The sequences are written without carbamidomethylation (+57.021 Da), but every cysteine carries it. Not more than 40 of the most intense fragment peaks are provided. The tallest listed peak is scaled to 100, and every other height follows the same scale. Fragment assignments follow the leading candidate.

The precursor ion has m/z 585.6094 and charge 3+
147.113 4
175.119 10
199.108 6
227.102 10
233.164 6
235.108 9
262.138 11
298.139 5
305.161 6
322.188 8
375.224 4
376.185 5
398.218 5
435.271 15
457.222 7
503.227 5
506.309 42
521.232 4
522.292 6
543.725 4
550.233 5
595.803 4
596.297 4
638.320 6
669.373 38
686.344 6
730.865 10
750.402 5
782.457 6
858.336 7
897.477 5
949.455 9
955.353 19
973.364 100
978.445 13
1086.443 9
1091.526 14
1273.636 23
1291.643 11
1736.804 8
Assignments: 175.119 [y1]; 322.188 [y2]; 435.271 [y3]; 506.309 [y4]; 669.373 [y5]; 782.457 [y6]; 897.477 [y7]; 730.865 [y11 2+]; 858.336 [b6]; 973.364 [b7]; 1086.443 [b8]; 543.725 [b8 2+]; 305.161 [y2-NH3]; 955.353 [b7-H2O]; 235.108 [internal-YA]
Suggested sequence: [Formyl]-EHDRYEDLYALFR (confidence 0.80)

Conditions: In terms of species, the sample is from Caenorhabditis elegans. The sample: material: whole worm lysate, RNA bait pulldown; time: gravid adult; medium: NGM plates with E. coli HB101. The enzyme used for digestion was trypsin. Acquired on Q Exactive. Note that fragments of known charge are reported as if singly charged.